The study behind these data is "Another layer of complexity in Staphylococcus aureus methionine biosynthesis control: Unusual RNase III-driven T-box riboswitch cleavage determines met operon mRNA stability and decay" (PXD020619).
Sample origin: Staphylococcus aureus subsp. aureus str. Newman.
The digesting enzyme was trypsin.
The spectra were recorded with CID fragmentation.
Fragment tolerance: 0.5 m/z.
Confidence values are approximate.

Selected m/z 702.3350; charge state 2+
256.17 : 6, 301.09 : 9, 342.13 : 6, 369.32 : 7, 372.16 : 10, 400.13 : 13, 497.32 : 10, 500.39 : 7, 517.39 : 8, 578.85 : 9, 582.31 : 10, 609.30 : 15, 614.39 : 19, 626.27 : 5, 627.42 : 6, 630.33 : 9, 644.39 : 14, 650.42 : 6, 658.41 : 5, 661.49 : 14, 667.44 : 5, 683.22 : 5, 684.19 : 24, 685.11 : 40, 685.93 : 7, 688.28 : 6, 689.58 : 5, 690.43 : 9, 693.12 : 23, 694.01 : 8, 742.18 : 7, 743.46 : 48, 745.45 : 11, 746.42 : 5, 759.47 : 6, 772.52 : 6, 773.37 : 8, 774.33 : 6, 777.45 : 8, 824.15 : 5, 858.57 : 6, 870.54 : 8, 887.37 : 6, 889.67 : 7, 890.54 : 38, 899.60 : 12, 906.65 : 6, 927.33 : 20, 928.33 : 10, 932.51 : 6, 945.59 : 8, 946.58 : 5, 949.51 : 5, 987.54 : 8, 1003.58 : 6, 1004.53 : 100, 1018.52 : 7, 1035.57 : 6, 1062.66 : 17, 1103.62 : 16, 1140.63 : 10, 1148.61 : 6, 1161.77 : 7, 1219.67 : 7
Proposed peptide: DANVNFENMLAR[+10.0083] 0.99
Molecular formula: C52[13C]6H92N14[15N]4O20S | Calculated monoisotopic mass: 1402.6539 Da | Precursor error: +1.1 ppm | Bonds covered: 10 of 11 | Source protein: Dihydrolipoyl dehydrogenase (lpdA, A0A0H3K8R2) | Location: 76-87 | Taxon: Staphylococcus aureus | Order not fixed by the main ion series: D1-A2
Ion assignments: 256.17 y2+ | 369.32 y3+ | 500.39 y4+ | 614.39 y5+ | 743.46 y6+ | 890.54 y7+ | 1004.53 y8+ | 1103.62 y9+ | 609.30 y10++ | 301.09 b3+ | 400.13 b4+ | 661.49 b6+ | 1035.57 b9+ | 1148.61 b10+ | 1219.67 b11+ | 987.54 y8-NH3+ | 497.32 b5-NH3+ | 644.39 b6-NH3+ | 772.52 b7-H2O+ | 773.37 b7-NH3+ | 887.37 b8-NH3+ | 1018.52 b9-NH3+ | 372.16 a4+ or y6++